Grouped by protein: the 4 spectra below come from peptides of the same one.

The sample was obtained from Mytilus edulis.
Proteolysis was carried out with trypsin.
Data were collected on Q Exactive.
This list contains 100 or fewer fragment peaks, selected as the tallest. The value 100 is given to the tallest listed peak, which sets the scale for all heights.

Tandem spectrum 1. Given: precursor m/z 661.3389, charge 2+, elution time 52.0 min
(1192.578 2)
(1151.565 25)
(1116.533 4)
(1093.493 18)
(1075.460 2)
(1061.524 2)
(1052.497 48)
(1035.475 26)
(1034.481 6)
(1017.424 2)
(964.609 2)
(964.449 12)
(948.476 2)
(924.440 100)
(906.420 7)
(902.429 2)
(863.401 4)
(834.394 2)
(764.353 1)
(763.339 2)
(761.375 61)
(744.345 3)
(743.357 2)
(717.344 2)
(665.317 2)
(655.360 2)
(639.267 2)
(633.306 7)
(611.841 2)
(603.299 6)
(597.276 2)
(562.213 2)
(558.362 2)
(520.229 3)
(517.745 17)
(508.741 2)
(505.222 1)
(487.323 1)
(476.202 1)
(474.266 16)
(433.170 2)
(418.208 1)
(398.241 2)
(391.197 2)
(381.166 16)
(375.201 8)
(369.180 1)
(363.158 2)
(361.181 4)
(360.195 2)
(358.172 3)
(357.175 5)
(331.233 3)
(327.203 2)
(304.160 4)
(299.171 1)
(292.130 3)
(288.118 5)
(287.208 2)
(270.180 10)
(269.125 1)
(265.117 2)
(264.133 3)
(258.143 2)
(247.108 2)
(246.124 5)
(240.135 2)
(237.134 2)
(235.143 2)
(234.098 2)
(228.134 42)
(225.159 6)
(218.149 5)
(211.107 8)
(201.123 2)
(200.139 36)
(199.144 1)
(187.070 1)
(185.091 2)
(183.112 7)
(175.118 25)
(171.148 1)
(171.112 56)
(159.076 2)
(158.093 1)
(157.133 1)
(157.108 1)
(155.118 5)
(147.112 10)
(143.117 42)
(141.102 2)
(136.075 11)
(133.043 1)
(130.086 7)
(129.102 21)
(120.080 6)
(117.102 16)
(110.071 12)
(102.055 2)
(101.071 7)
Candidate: AVVQYTGEVAER (confidence 99%)
Ions assigned: y8 at 924.440; y7 at 761.375; b2 at 171.112; y9 at 1052.497; a2 at 143.117; internal VQ at 228.134; internal VQ-CO at 200.139; y9-NH3 at 1035.475; y1 at 175.118; y10 at 1151.565; y9-H2O^2+ at 517.745; y4 at 474.266; imm. Y at 136.075; b3 at 270.180; y3 at 375.201; imm. Q at 101.071; y8-H2O at 906.420; y9-H2O at 1034.481; internal TGE at 288.118; internal GEVA at 357.175; y2 at 304.160; y7-NH3 at 744.345; internal QY at 292.130; y3-NH3 at 358.172; internal QY-CO at 264.133; b4 at 398.241; imm. E at 102.055; internal VVQ at 327.203; internal YT-H2O at 247.108; internal VQY at 391.197; internal YT at 265.117; internal TG at 159.076; y1-H2O at 157.108; internal VV at 199.144; internal GE at 187.070; y1-NH3 at 158.093; internal VV-CO at 171.148

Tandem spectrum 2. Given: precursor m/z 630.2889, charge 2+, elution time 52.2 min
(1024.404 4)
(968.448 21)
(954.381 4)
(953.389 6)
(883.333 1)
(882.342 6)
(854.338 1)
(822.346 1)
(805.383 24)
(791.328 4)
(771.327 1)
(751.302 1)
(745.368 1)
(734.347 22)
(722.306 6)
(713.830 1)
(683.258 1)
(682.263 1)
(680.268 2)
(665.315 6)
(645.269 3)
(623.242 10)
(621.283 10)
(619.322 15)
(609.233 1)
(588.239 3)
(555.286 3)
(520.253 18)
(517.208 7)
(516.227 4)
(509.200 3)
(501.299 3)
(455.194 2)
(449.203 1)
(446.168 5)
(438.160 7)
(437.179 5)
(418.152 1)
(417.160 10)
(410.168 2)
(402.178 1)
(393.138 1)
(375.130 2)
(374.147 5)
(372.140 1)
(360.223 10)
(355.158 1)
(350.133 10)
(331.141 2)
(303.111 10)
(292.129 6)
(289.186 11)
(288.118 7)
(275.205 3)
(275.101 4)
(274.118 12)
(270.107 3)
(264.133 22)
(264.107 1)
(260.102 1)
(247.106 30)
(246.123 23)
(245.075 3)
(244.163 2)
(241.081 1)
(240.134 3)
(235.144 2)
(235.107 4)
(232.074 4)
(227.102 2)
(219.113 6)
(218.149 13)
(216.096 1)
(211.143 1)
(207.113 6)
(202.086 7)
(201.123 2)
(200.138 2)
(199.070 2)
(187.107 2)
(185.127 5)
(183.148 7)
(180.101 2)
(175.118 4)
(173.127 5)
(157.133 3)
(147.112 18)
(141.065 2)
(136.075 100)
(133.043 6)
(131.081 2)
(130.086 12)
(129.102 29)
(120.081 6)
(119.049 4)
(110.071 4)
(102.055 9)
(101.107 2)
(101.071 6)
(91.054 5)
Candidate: QYYADVC[+57.0215]AAAK (confidence 99%)
Ions assigned: imm. Y at 136.075; y1-H2O at 129.102; y8 at 805.383; y7 at 734.347; a2 at 264.133; y9 at 968.448; y1 at 147.112; y5 at 520.253; y6 at 619.322; y2 at 218.149; b2-H2O at 274.118; y1-NH3 at 130.086; y3 at 289.186; y4 at 360.223; internal YAD at 350.133; b5-H2O at 623.242; precursor-H2O^2+ at 621.283; internal C[+57.0215]AA at 303.111; b3-NH3 at 438.160; imm. C(cam) at 133.043; b6-H2O at 722.306; internal YA-CO at 207.113; b2 at 292.129; a1 at 101.071; b7-H2O at 882.342; internal ADVC[+57.0215] at 446.168; b3-H2O at 437.179; internal C[+57.0215]AAA at 374.147; internal YA at 235.107; internal C[+57.0215]A at 232.074; b2-NH3 at 275.101; b4-NH3 at 509.200; b3 at 455.194; y2-NH3 at 201.123; internal VC[+57.0215]A at 331.141; internal DVC[+57.0215] at 375.130; y2-H2O at 200.138; imm. K at 101.107; internal VC[+57.0215]AA at 402.178; b7-NH3 at 883.333; internal YADV at 449.203

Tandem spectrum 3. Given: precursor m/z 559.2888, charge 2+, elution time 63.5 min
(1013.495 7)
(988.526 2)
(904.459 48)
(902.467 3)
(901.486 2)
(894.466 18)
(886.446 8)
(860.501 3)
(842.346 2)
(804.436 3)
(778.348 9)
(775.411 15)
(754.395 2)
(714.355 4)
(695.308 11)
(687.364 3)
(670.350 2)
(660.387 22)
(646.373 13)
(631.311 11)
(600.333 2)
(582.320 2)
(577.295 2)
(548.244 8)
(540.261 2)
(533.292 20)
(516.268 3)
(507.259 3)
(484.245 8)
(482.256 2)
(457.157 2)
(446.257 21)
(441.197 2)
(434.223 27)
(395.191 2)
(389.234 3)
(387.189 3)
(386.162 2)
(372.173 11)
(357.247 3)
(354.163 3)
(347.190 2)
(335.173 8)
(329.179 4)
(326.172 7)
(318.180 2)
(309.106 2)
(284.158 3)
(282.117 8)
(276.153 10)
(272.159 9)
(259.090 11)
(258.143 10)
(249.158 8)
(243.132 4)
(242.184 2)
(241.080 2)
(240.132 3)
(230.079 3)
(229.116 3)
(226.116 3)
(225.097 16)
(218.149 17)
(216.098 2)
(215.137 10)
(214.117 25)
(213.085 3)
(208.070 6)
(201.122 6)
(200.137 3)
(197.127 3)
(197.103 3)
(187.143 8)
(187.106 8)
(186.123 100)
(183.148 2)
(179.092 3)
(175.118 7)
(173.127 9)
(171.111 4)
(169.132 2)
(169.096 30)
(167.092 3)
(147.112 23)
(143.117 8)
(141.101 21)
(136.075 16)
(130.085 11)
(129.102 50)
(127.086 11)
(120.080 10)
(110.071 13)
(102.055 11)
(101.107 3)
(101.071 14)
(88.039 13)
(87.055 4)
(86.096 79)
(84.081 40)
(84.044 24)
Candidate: NVEEIVSEAK (confidence 99%)
Ions assigned: a2 at 186.123; imm. L/I at 86.096; y1-H2O at 129.102; y8 at 904.459; imm. K-NH3 at 84.081; y4 at 434.223; b2 at 214.117; imm. E-H2O at 84.044; y1 at 147.112; y5 at 533.292; y2 at 218.149; y7 at 775.411; y6 at 646.373; internal EEI at 372.173; y1-NH3 at 130.085; imm. E at 102.055; y5-H2O^2+ at 258.143; y8-H2O at 886.446; y2-NH3 at 201.122; a1 at 87.055; y3-H2O at 329.179; y2-H2O at 200.137; y5-NH3 at 516.268; imm. K at 101.107; internal EEI-H2O at 354.163; y3 at 347.190

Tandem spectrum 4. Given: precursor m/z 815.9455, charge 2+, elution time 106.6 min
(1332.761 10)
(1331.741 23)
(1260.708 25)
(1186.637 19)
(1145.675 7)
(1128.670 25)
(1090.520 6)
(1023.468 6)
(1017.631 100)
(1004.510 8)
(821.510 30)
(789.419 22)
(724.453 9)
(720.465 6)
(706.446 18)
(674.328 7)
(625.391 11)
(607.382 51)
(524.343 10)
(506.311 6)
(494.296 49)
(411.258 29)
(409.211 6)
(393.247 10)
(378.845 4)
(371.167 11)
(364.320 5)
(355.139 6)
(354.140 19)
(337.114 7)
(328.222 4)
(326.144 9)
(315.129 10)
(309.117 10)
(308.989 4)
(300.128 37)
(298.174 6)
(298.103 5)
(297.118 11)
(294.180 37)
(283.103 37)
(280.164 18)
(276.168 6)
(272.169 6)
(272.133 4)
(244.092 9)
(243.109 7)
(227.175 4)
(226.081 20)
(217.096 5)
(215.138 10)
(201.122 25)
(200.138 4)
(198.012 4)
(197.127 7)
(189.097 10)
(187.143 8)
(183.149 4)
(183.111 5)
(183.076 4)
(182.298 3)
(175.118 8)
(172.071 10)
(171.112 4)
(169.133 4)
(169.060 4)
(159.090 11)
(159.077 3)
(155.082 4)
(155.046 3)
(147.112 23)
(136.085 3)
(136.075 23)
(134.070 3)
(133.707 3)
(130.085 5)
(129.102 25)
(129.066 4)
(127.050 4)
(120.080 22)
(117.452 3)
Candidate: GNQADQPVTLITVFK (confidence 99%)
Ions assigned: y9 at 1017.631; y5 at 607.382; y4 at 494.296; y2 at 294.180; b3-NH3 at 283.103; b3 at 300.128; y7 at 821.510; y7^2+ at 411.258; y11 at 1260.708; y1-H2O at 129.102; y10-NH3 at 1128.670; internal VT at 201.122; y12 at 1331.741; y1 at 147.112; imm. F at 120.080; b4-NH3 at 354.140; internal PVT-H2O at 280.164; b4 at 371.167; internal PVTLIT at 625.391; internal TL at 215.138; internal PVTLI at 524.343; internal QAD at 315.129; y3 at 393.247; b2 at 172.071; internal DQ at 244.092; internal TL-CO at 187.143; y10 at 1145.675; internal PV at 197.127; internal NQ at 243.109; internal PVT at 298.174; y6 at 720.465; y2-H2O at 276.168; y1-NH3 at 130.085; internal VT-H2O at 183.111; internal TLI at 328.222; internal LI at 227.175; a3 at 272.133; internal PV-CO at 169.133; b2-NH3 at 155.046

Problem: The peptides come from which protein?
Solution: long-chain-fatty-acid--CoA ligase (MEDL_51885, A0A8S3UBC2).